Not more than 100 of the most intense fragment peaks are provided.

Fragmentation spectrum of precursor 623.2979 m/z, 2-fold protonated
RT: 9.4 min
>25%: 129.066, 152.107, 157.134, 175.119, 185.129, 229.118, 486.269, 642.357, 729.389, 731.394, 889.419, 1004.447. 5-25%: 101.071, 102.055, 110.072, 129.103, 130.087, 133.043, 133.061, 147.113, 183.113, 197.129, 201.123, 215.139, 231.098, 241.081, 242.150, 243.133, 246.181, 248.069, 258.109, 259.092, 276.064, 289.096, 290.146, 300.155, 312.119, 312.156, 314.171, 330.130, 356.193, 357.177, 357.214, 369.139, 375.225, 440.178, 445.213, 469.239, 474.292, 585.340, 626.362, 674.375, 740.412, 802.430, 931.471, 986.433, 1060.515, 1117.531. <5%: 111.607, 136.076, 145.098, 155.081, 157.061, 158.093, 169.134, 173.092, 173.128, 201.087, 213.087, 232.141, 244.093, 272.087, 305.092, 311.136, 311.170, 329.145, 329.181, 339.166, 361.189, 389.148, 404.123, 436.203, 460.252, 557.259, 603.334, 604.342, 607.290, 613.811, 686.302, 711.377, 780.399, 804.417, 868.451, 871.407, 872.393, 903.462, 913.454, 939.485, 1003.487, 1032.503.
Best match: GALDC(+57.02)SGVK(+68.03)DR [99%]
Molecular formula: C50H84N16O19S
Monoisotopic mass: 1244.5819 Da
Precursor error: -0.6 ppm
Intensity explained: 54%
Bond coverage: 9 of 10
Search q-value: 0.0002
Protein match: Small ribosomal subunit protein uS12 (rpsL, P0A7S5)
Position in protein: 100-110
Protein's organism: Escherichia coli
Precursor neutral mass: 1244.581 Da
Explained peaks: 101.071 -> a2+ | 129.066 -> b2+ | 133.043 -> imm(C(cam)) | 158.093 -> y1-NH3+ | 175.119 -> y1+ | 201.123 -> int(LD-CO) | 229.118 -> int(LD) | 242.150 -> b3+ | 248.069 -> int(C(+57.02)S) | 276.064 -> int(DC(+57.02)) | 290.146 -> y2+ | 300.155 -> int(ALD) | 305.092 -> int(C(+57.02)SG) | 312.156 -> int(K(+68.03)D) | 329.181 -> a4+ | 339.166 -> b4-H2O+ | 356.193 -> y6-H2O++ | 357.177 -> b4+ | 389.148 -> int(LDC(+57.02)) | 445.213 -> y7++ | 469.239 -> y3-NH3+ | 486.269 -> y3+ | 585.340 -> y4+ | 642.357 -> y5+ | 711.377 -> y6-H2O+ | 729.389 -> y6+ | 871.407 -> y7-H2O+ | 872.393 -> y7-NH3+ | 889.419 -> y7+ | 986.433 -> y8-H2O+ | 1004.447 -> y8+ | 1117.531 -> y9+
Looks chimeric with: ALEEAGAEVEVK, charge 2, m/z 622.82; its peaks: 147.113 -> y1+ | 185.129 -> b2+ | 246.181 -> y2+ | 314.171 -> b3+ | 375.225 -> y3+ | 474.292 -> y4+ | 603.334 -> y5+ | 674.375 -> y6+ | 731.394 -> y7+ | 802.430 -> y8+ | 931.471 -> y9+ | 1060.515 -> y10+

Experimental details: Organism(s): Escherichia coli. The proteins were cleaved with trypsin. Acquired on Q Exactive with HCD.